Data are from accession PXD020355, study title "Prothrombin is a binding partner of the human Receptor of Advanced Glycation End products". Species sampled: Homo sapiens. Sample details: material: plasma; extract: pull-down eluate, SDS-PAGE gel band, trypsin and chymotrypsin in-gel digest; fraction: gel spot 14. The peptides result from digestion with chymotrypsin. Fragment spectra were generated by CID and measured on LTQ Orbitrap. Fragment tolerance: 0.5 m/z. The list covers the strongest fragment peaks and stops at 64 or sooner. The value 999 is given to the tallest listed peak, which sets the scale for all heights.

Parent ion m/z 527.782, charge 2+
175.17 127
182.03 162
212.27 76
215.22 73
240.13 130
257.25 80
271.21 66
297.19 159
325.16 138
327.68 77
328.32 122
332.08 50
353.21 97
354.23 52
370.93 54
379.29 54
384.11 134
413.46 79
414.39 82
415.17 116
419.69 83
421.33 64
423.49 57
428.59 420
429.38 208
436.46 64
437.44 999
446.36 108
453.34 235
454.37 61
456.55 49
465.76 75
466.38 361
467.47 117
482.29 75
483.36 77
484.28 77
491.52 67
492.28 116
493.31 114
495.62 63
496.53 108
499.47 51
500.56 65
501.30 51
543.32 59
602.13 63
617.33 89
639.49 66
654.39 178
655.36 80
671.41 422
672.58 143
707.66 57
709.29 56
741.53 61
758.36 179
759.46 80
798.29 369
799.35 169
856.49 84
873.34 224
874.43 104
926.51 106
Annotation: 182.03 [y(1)], 240.13 [b(2)-NH3], 257.25 [b(2)], 297.19 [y(2)], 354.23 [b(3)], 384.11 [y(3)], 437.44 [b(8)^2], 453.34 [b(4)], 454.37 [b(4) isotope], 602.13 [y(5)], 654.39 [b(6)-NH3], 655.36 [b(6)-NH3 isotope], 671.41 [b(6)], 672.58 [b(6) isotope], 758.36 [b(7)], 759.46 [b(7) isotope], 798.29 [y(7)], 799.35 [y(7) isotope], 856.49 [b(8)-NH3], 873.34 [b(8)], 874.43 [b(8) isotope], 926.51 [y(8)]
Match: KKPVAFSDY 99%
PTMs: none; Chemical formula: C50H75N11O14; Matched intensity: 51%; Bonds covered: 7 of 8; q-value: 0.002; Source protein: Prothrombin (F2, P00734); Taxon: Homo sapiens; Measured neutral mass: 1053.549 Da